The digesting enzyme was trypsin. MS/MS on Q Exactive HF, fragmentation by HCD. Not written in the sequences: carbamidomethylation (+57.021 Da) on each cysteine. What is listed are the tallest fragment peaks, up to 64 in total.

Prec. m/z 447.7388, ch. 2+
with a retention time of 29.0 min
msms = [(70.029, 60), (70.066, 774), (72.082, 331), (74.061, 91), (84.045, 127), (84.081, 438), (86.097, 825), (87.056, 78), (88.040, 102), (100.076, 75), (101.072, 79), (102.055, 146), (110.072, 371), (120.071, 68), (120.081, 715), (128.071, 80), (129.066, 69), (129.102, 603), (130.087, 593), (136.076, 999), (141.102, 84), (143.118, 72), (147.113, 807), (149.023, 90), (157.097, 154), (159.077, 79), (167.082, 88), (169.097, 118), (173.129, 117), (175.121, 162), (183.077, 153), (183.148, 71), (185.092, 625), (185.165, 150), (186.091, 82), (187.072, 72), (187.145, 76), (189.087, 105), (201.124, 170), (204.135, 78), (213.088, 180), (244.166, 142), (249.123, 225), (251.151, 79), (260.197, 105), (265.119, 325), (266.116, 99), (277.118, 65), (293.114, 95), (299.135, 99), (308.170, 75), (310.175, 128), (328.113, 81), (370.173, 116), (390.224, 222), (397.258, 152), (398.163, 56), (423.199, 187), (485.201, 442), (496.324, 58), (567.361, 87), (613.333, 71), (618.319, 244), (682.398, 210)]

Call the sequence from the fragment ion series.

With m/z 447.7388 and charge 2+, the precursor has a neutral mass of 893.463 Da.

The y ions, taken from the C-terminus, build up from water plus a proton (19.018):
y1 147.113: +128.095 = K
y2 260.197: +113.084 = L/I
y3 397.258: +137.061 = H
y4 496.324: +99.066 = V
y5 567.361: +71.037 = A
Subtract the last y ion from the whole peptide (MH+): 327.11 = an open gap

Series: b; read from: N-terminus; start: a proton (1.007):
b2 213.088: +212.081 = a gap (could be D + P, in either order)
b3 328.113: +115.025 = D

So far the sequence reads [212.081]DAVHLK, with masses in place of the unread parts. L = Leu or Ile.

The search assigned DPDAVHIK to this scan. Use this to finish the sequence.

212.081: DP, 212.080 by calculation
Total: 893.461 Da calculated, 893.463 Da from the precursor.

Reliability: very high, 99%
Peak annotations: {"immonium P": 70.07, "immonium V": 72.08, "immonium K-NH3": 84.08, "immonium L/I": 86.10, "a1": 88.04, "immonium H": 110.07, "y1-H2O": 129.10, "y1-NH3": 130.09, "y1": 147.11, "int DA-CO": 159.08, "a2": 185.09, "int DA": 187.07, "b2": 213.09, "int HI": 251.15, "y2": 260.20, "int AVH": 308.17, "b3": 328.11, "y7(2+)": 390.22, "y3": 397.26, "int DAVH": 423.20, "y4": 496.32, "y5": 567.36}